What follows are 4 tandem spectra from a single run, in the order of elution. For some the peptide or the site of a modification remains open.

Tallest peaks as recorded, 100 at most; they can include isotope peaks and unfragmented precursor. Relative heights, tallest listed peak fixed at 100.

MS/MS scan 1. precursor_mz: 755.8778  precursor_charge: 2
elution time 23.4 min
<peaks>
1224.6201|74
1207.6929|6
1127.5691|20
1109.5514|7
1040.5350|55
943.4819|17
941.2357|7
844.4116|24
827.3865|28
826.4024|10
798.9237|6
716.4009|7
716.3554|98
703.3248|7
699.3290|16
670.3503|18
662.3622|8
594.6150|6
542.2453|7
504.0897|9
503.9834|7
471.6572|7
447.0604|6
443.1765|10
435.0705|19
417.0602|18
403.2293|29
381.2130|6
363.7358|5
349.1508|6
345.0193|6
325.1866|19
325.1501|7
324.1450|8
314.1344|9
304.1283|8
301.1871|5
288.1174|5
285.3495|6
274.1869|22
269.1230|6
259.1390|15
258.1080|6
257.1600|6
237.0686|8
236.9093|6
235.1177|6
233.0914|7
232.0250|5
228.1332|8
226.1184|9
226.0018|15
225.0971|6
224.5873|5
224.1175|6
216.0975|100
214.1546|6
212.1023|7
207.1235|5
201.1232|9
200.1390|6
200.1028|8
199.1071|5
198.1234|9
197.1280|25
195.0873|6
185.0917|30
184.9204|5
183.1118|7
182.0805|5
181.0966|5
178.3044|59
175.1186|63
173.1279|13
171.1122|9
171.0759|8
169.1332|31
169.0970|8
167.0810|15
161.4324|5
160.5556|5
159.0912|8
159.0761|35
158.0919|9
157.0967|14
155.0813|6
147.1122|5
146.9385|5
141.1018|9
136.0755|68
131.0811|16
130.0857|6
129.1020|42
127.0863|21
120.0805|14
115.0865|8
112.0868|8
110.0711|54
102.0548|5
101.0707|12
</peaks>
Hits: {"SAGAPSPVQPTDEVR": "99%"}
Share of listed intensity explained: 58%
Annotation: 101.0707 imm(Q), 102.0548 imm(E), 112.0868 imm(R-NH3), 131.0811 a2+, 141.1018 internal AP-CO, 157.0967 internal PS-CO, 158.0919 y1-NH3+, 159.0761 b2+, 167.0810 internal PS-H2O, 169.0970 internal AP, 169.1332 internal PV-CO, 171.1122 internal PT-CO, 175.1186 y1+, 181.0966 internal PT-H2O, 185.0917 internal PS, 197.1280 internal PV, 198.1234 internal QP-CO, 199.1071 internal PT, 200.1028 internal AGA, 200.1390 internal VQ-CO, 216.0975 b3+, 226.1184 internal QP, 228.1332 internal VQ, 257.1600 y2-NH3+, 269.1230 b4-H2O+, 274.1869 y2+, 314.1344 internal PTD, 325.1866 internal PVQ, 381.2130 internal PSPV, 403.2293 y3+, 443.1765 internal PTDE, 542.2453 internal PTDEV, 699.3290 y6-NH3+, 716.3554 y6+, 826.4024 y7-H2O+, 827.3865 y7-NH3+, 844.4116 y7+, 943.4819 y8+, 1040.5350 y9+, 1109.5514 y10-H2O+, 1127.5691 y10+, 1224.6201 y11+

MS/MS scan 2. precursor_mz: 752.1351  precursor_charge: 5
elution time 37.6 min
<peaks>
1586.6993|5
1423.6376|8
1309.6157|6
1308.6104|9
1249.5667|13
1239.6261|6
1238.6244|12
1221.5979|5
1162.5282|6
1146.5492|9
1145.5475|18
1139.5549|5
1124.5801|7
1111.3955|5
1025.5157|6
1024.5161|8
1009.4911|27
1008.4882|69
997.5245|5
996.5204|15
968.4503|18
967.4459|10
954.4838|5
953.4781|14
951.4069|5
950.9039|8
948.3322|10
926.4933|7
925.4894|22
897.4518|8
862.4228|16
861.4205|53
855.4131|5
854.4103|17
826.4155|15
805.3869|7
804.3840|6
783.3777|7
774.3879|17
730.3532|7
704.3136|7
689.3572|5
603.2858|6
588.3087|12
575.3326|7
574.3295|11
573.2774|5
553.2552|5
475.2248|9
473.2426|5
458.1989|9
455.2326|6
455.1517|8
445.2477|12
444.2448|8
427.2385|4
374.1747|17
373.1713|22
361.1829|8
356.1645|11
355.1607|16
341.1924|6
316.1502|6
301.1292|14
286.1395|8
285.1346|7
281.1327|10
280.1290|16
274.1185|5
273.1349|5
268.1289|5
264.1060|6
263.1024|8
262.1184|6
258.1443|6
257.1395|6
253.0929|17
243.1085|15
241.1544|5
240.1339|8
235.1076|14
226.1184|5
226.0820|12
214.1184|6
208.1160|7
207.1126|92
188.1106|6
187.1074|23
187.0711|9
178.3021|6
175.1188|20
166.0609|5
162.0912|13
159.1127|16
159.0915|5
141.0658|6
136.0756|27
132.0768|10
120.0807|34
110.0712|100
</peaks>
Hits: {"SFNQAPSRPSSGGGAVHDSDSQYDYHFSWLNGER picked at isotope +1": "90%"}
Share of listed intensity explained: 55%
Annotation: 110.0712 imm(H), 120.0807 imm(F), 136.0756 imm(Y), 159.0915 imm(W), 175.1188 y1+, 187.0711 internal GE, 207.1126 a2+, 208.1160 a2+ iso1, 235.1076 b2+, 243.1085 internal NQ, 253.0929 internal HD, 257.1395 internal HF-CO, 262.1184 internal FN, 273.1349 internal YH-CO, 274.1185 internal SW, 285.1346 internal HF, 301.1292 internal YH, 341.1924 internal PSR, 361.1829 y3+, 455.1517 internal HDSD, 458.1989 y4-NH3+, 475.2248 y4+, 573.2774 y9++, 588.3087 y5+, 774.3879 y6+, 861.4205 y7+, 862.4228 y7+ iso1, 968.4503 b9-NH3+, 1008.4882 y8+, 1009.4911 y8+ iso1, 1145.5475 y9+, 1146.5492 y9+ iso1, 1308.6104 y10+, 1309.6157 y10+ iso1, 1423.6376 y11+, 1586.6993 y12+

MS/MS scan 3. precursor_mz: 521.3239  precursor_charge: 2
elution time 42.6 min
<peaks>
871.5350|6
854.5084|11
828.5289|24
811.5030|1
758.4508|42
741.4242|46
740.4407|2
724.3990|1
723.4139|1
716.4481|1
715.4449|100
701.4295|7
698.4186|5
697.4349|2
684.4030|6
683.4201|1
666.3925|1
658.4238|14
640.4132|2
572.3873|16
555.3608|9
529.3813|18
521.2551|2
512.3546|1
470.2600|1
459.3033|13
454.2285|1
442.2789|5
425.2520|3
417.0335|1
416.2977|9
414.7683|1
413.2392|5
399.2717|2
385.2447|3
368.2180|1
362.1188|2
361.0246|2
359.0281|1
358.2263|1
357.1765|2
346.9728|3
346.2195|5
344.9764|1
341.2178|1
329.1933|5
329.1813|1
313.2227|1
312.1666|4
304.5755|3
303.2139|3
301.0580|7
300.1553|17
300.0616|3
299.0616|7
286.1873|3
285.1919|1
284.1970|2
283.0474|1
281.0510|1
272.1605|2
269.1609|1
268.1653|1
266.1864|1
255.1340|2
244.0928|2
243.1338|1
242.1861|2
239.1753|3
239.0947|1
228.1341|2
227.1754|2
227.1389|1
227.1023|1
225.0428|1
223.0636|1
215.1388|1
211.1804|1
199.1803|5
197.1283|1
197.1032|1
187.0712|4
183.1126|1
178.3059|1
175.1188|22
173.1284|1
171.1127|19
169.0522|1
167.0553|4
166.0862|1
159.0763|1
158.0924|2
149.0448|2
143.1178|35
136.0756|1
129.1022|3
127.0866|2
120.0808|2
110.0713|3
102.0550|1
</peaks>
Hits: {"GLIGEIIK(carb)R": "90%"}
Share of listed intensity explained: 51%
Annotation: 102.0550 imm(E), 143.1178 a2+, 158.0924 y1-NH3+, 159.0763 internal GE-CO, 171.1127 b2+, 175.1188 y1+, 187.0712 internal GE, 199.1803 internal LI-CO, 215.1388 internal EI-CO, 227.1754 internal LI, 243.1338 internal EI, 266.1864 b3-H2O+, 284.1970 b3+, 285.1919 internal IK(carb), 300.1553 internal IGE, 313.2227 a4+, 329.1933 y2-NH3+, 341.2178 b4+, 346.2195 y2+, 413.2392 internal LIGE, 442.2789 y3-NH3+, 459.3033 y3+, 470.2600 b5+, 555.3608 y4-NH3+, 572.3873 y4+, 683.4201 y5-H2O+, 684.4030 y5-NH3+, 701.4295 y5+, 740.4407 y6-H2O+, 741.4242 y6-NH3+, 758.4508 y6+, 854.5084 y7-NH3+, 871.5350 y7+

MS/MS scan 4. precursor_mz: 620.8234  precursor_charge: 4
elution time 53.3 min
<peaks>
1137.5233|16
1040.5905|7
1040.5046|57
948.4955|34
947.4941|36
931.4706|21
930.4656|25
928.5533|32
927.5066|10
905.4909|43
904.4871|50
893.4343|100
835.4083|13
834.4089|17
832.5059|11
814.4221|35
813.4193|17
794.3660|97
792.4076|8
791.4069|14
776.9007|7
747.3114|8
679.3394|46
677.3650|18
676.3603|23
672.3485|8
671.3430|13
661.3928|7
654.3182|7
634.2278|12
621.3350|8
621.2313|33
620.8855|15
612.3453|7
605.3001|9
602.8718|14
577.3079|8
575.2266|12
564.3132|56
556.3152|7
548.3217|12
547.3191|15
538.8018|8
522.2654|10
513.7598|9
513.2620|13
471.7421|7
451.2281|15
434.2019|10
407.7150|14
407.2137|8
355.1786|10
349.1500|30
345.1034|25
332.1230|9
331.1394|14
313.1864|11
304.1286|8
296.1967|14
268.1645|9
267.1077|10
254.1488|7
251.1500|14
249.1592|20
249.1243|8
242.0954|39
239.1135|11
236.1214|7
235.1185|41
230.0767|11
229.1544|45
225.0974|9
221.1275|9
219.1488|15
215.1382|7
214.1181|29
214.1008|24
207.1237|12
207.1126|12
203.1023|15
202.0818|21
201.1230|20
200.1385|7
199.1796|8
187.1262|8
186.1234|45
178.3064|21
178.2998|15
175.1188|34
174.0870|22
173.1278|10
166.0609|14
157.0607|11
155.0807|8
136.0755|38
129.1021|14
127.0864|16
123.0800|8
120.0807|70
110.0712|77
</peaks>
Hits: unknown

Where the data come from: Organism of origin: Scylla paramamosain. The protease used was trypsin. The measurements used Orbitrap Fusion Lumos as the mass spectrometer and HCD for fragmentation.